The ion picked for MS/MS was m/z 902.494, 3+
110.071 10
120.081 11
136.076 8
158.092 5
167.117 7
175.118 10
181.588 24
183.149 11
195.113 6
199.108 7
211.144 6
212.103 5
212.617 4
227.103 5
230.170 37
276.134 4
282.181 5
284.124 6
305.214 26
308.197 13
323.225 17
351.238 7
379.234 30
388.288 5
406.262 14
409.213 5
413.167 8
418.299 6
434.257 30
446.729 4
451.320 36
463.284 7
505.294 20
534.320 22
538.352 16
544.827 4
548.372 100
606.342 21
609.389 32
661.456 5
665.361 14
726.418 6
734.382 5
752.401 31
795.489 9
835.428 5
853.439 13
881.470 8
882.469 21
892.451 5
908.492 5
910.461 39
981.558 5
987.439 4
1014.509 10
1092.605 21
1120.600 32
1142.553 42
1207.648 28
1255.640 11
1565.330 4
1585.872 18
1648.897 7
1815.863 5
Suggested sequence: (+304.21)-TGAMSTGPLPPLAPEGESVASK(+304.21) - confident
PTMs: a TMTpro tag on the N-terminus and a TMTpro tag on K22; Monoisotopic mass: 2704.4603 Da; Bond coverage: 13 of 21; Neutral mass: 2704.460 Da; Residues whose order the peaks leave open: S5-T6, P8-L9, P10-A13, P14-E15, G16-E17, S18-V19
Annotation:
282.181 int(PLA)
284.124 int(PEG)
305.214 whole tag
308.197 int(PLP)
379.234 int(PPLA)
406.262 b(1)
413.167 int(PEGE)
451.320 y(1)
463.284 b(2)
534.320 b(3)
538.352 y(2)
609.389 y(3)
665.361 b(4)
734.382 b(5)-18
795.489 y(5)
835.428 b(6)-18
853.439 b(6)
882.469 a(7)
892.451 b(7)-18
910.461 b(7)
981.558 y(7)
1092.605 a(9)
1120.600 b(9)
1207.648 y(9)
1585.872 y(13)

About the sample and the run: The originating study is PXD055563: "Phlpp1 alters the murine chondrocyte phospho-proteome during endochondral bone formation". Source species: Mus musculus. Experimental condition: material: chondrocytes; extract: total protein (unenriched); fraction: 05. The peptides come from proteins digested with trypsin. Run on Orbitrap Fusion Lumos.